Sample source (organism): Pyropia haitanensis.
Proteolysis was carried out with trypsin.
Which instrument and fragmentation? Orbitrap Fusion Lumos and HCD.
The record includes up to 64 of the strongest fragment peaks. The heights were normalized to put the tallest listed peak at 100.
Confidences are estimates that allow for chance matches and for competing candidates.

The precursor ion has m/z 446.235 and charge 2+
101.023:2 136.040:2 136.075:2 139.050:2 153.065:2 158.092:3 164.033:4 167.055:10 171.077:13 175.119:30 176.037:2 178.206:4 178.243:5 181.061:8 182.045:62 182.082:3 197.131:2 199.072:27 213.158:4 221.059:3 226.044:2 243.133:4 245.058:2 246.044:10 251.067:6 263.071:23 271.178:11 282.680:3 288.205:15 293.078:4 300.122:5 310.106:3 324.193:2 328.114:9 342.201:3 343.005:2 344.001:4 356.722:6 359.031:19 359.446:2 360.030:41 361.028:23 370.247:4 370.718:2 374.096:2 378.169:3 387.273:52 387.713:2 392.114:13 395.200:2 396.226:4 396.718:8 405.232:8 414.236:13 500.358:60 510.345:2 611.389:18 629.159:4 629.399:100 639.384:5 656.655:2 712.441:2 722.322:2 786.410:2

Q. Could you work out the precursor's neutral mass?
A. 890.455 Da = 2 × (m/z − 1.00728).

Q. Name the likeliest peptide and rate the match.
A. DM[Oxidation]EIVLR
Chance of being right: 0.99
Other possibilities: none

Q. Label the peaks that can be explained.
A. 175.119 = y1; 288.205 = y2; 387.273 = y3; 500.358 = y4; 629.399 = y5; 263.071 = b2; 392.114 = b3; 158.092 = y1-NH3; 271.178 = y2-NH3; 370.247 = y3-NH3; 611.389 = y5-H2O; 712.441 = y6-CH4SO; 199.072 = b2-CH4SO; 245.058 = b2-H2O; 328.114 = b3-CH4SO; 414.236 = prec-CH4SO++; 243.133 = internal EI; 324.193 = internal EIV-H2O; 342.201 = internal EIV